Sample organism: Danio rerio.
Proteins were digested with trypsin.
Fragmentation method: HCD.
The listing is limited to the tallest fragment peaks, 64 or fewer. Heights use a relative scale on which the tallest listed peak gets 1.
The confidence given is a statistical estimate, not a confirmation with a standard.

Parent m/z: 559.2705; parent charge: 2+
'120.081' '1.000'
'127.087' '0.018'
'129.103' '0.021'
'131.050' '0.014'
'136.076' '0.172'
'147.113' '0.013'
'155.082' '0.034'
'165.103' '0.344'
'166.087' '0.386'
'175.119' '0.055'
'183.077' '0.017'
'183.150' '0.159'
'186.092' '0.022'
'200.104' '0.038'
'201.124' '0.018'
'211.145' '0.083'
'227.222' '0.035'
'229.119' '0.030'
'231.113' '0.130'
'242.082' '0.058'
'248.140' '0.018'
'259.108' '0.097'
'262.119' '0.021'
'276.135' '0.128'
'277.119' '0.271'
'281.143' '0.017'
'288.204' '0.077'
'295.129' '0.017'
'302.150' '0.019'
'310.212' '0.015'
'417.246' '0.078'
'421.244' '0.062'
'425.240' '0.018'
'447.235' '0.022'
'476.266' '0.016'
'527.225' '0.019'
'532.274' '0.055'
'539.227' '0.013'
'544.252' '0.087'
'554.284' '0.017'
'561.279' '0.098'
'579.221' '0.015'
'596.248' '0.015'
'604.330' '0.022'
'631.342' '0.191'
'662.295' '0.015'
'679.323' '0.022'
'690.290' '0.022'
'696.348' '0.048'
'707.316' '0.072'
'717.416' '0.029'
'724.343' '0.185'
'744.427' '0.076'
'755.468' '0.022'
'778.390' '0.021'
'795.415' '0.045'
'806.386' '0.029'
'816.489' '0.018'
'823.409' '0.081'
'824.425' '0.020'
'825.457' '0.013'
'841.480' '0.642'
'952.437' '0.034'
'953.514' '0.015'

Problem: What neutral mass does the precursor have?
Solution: 1116.526 Da [(m/z − 1.00728) × 2].

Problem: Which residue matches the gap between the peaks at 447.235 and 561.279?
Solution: Gap 114.044: asparagine (N), residue mass 114.043.

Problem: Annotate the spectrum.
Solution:
166.087,y1 +F
295.129,y2 +E
447.235,b4
561.279,b5 +N
281.143,b5^2
724.343,b6 +Y
823.409,b7 +V
277.119,y2-18
544.252,b5-17
707.316,b6-17
806.386,b7-17
696.348,a6
795.415,a7
201.124,int VE-28
229.119,int VE
262.119,int NF
539.227,int NFNY
120.081,imm. F
136.076,imm. Y

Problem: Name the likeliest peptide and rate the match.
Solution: KGNFNYVEF, confident, 99%

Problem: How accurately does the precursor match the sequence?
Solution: Computed m/z 559.2693, giving +2.2 ppm error.